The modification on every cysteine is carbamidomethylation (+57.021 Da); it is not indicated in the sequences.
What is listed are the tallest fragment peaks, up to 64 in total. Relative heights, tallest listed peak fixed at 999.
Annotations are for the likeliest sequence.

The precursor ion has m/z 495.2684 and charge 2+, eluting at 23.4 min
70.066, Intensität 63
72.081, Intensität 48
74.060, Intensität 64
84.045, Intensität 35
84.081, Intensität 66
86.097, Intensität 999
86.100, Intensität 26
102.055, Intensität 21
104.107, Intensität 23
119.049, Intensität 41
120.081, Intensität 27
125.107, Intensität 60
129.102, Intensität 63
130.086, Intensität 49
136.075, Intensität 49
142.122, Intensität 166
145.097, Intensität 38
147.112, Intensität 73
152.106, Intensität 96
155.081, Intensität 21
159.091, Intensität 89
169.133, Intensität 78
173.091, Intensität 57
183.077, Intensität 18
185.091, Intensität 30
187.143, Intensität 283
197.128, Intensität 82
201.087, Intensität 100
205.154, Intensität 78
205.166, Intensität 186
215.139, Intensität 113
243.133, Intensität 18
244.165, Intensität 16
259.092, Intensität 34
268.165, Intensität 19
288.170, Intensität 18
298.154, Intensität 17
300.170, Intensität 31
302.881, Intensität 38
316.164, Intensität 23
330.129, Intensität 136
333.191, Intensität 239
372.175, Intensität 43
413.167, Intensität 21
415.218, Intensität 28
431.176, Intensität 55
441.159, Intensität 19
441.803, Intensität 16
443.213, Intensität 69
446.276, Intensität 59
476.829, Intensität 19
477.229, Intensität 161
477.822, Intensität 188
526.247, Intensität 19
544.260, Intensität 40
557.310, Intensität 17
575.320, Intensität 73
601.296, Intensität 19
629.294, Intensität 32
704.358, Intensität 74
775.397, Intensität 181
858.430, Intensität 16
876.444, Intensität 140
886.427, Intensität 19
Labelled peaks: [(147.112, "y1"), (333.191, "y2"), (446.276, "y3"), (575.320, "y4"), (704.358, "y5"), (775.397, "y6"), (876.444, "y7"), (215.139, "b2"), (415.218, "b4"), (544.260, "b5"), (129.102, "y1-H2O"), (130.086, "y1-NH3"), (316.164, "y2-NH3"), (557.310, "y4-H2O"), (858.430, "y7-H2O"), (197.128, "b2-H2O"), (268.165, "b3-H2O"), (526.247, "b5-H2O"), (187.143, "a2"), (145.097, "internal TA-CO"), (155.081, "internal TA-H2O"), (173.091, "internal TA"), (183.077, "internal AE-H2O"), (201.087, "internal AE"), (243.133, "internal EL"), (259.092, "internal EE"), (300.170, "internal LW"), (330.129, "internal AEE"), (372.175, "internal EEL"), (431.176, "internal TAEE"), (443.213, "internal AEEL"), (74.060, "immonium T"), (84.045, "immonium E-H2O"), (84.081, "immonium K-NH3"), (86.097, "immonium L/I"), (102.055, "immonium E"), (159.091, "immonium W")]
Best match: LTAEELWK (0.99)
Molecular formula: C46H72N10O14 | Calculated mass: 988.5229 Da | Explained intensity: 69% | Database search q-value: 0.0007

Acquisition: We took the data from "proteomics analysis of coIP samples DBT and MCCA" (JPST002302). Organism of origin: Mus musculus. Conditions of this sample: genotype: wild type; treatment: IgG control pull-down. Enzyme used for proteolysis: trypsin. These are HCD spectra acquired on Q Exactive.